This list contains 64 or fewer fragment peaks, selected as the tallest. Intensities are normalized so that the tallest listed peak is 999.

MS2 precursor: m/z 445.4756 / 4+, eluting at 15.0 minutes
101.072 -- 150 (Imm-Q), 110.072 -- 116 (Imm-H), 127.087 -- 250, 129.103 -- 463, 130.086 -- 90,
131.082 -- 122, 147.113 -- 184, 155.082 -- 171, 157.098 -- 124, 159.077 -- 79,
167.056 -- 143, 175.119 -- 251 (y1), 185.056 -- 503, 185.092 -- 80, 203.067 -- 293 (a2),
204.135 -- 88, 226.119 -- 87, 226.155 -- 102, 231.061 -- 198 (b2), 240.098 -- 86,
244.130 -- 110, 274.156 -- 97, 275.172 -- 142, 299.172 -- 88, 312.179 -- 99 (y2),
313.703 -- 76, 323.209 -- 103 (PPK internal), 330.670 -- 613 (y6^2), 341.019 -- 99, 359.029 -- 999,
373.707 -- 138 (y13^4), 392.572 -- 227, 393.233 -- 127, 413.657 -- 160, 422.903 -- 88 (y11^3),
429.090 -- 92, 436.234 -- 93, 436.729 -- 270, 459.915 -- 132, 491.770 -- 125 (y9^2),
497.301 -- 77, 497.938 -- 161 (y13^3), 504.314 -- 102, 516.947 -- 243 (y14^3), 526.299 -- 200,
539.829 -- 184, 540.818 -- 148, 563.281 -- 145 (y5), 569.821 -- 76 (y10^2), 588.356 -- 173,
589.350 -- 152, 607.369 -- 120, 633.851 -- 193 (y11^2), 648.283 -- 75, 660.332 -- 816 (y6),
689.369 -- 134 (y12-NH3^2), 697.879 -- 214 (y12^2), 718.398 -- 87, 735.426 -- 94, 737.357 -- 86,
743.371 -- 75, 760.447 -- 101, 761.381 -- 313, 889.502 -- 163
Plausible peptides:
1) DDGPQQRPPKPGGHHR [99%]
Calculated mass: 1777.8721 Da
From protein: Proline-rich protein 4 (PRR4, Q16378)
Protein's organism: Homo sapiens

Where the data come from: Sample species: Homo sapiens. Sample details: material: stimulated saliva; extract: LysC and trypsin digest; method: nano-LC C18 reversed phase, Q Exactive HF, top12 DDA HCD. The experiment used HCD for fragmentation.